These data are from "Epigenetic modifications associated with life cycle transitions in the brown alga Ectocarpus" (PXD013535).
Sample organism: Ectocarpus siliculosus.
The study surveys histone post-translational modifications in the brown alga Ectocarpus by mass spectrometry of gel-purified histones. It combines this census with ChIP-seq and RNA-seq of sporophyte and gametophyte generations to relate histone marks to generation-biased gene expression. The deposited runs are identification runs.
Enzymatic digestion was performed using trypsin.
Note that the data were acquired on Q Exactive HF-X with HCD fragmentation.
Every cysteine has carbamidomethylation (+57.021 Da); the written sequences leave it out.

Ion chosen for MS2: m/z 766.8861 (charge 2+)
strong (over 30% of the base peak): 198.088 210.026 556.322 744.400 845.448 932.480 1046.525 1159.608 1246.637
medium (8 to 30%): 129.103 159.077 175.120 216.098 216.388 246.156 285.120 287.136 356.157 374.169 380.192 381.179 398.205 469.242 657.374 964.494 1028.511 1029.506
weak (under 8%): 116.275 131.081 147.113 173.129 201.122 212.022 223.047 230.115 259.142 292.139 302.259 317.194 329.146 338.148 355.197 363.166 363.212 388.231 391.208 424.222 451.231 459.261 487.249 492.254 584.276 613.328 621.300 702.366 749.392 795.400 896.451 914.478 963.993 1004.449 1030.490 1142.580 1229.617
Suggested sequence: GSAASLNSTSTPAAAAR, 99%
Mods: none
Chemical formula: C61H105N21O25
Calculated mass: 1531.7590 Da
Bond coverage: 13 of 16
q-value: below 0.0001
Protein's organism: Ectocarpus siliculosus
Precursor neutral mass: 1531.758 Da
Residues the ladder does not order: G1-A3, P12-A13
Interpreted peaks: y1 = 175.120, y2 = 246.156, y3 = 317.194, y4 = 388.231, y6 = 556.322, y7 = 657.374, y8 = 744.400, y9 = 845.448, y10 = 932.480, y11 = 1046.525, y12 = 1159.608, y13 = 1246.637, b3 = 216.098, b4 = 287.136, b5 = 374.169, b6 = 487.249, y10-H2O = 914.478, y11-H2O = 1028.511, y11-NH3 = 1029.506, y12-NH3 = 1142.580, y13-NH3 = 1229.617, b3-H2O = 198.088, b5-H2O = 356.157, b6-H2O = 469.242, a4 = 259.142, SA-CO internal = 131.081, SA internal = 159.077, SL-CO internal = 173.129, SL internal = 201.122, SAA internal = 230.115